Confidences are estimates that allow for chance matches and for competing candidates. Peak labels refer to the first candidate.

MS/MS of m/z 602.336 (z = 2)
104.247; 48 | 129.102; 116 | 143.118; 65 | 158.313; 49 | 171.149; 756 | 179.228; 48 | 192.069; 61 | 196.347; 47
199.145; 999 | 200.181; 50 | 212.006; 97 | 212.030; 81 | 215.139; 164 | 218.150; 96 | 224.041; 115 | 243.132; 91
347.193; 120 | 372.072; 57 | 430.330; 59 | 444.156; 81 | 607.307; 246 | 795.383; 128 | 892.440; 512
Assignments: nothing assigned
Top candidate: unassigned

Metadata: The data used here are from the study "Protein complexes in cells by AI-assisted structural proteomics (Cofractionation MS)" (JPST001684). Sample origin: Bacillus subtilis subsp. subtilis str. 168. Conditions of this sample: strain: 168. The proteins were cleaved with trypsin. Measurements were performed with Q Exactive as the instrument.